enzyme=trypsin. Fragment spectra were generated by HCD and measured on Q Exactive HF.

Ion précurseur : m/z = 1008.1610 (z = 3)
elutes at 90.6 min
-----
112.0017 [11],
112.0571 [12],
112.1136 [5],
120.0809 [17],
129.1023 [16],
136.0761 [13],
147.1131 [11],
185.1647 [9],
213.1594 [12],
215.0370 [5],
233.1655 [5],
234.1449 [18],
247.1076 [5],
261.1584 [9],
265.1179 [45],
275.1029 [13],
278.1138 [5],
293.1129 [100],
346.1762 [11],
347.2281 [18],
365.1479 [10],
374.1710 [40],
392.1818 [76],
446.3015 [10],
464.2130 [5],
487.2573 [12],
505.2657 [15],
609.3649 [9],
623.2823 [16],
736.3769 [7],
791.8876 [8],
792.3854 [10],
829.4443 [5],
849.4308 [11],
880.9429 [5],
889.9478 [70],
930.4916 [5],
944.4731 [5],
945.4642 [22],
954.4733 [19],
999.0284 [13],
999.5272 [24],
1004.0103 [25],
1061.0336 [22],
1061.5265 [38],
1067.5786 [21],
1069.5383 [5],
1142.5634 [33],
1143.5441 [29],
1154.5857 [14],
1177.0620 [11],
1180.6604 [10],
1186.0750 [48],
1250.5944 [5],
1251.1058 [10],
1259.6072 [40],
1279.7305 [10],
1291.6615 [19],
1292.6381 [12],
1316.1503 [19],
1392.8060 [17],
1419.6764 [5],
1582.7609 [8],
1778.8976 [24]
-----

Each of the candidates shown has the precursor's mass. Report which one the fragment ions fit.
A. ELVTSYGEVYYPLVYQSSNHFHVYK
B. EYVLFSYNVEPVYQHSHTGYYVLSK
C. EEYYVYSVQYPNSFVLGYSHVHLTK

Choice B, EYVLFSYNVEPVYQHSHTGYYVLSK.

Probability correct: 0.99
Peak assignments: y1 at 147.11, y2 at 234.14, y3 at 347.23, y4 at 446.30, y5 at 609.36, y7 at 829.44, y8 at 930.49, y10 at 1154.59, y11 at 1291.66, y12 at 1419.68, y13 at 1582.76, y13²⁺ at 791.89, y15 at 1778.90, y15²⁺ at 889.95, y16²⁺ at 954.47, y17²⁺ at 1004.01, y18²⁺ at 1061.03, y19²⁺ at 1142.56, y20²⁺ at 1186.08, y21²⁺ at 1259.61, y22²⁺ at 1316.15, b2 at 293.11, b3 at 392.18, b4 at 505.27, y1-H2O at 129.10, y15-H2O²⁺ at 880.94, y16-H2O²⁺ at 945.46, y20-H2O²⁺ at 1177.06, y21-H2O²⁺ at 1250.59, y21-NH3²⁺ at 1251.11, b2-H2O at 275.10, b3-H2O at 374.17, b4-H2O at 487.26, a2 at 265.12, internal-VL-CO at 185.16, internal-VL at 213.16, internal-LF-CO at 233.17, internal-LF at 261.16, internal-YN at 278.11, internal-SYN at 365.15, internal-SYNV at 464.21, immonium F at 120.08, immonium Y at 136.08, y13²⁺ iso1 at 792.39, y18²⁺ iso1 at 1061.53